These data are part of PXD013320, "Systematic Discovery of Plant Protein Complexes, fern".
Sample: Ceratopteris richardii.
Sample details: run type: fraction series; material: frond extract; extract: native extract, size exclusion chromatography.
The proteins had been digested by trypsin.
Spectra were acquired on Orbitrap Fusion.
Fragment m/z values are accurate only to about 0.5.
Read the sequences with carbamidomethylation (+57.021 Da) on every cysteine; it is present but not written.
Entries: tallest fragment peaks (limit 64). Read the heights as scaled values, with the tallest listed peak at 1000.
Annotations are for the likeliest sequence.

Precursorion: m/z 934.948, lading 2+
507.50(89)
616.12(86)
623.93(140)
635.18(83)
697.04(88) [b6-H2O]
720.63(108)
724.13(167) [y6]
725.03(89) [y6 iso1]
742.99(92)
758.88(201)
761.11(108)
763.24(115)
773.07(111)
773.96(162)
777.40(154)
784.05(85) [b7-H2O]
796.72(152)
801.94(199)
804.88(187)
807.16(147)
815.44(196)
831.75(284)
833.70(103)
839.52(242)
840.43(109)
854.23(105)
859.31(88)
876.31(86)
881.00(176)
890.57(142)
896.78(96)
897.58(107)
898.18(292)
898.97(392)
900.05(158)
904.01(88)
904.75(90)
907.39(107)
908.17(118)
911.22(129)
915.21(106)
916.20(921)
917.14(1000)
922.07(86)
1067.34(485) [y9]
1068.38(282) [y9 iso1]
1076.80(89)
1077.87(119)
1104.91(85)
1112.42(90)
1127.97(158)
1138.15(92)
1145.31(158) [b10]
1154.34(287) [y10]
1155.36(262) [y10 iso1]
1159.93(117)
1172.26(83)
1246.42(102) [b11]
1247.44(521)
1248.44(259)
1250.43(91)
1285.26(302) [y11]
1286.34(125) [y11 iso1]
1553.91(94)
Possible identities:
  GLYSYMSPFVTYTPSR: highly likely, 90%
PTMs: none
Chemical formula: C87H125N19O25S
Taxon: Ceratopteris richardii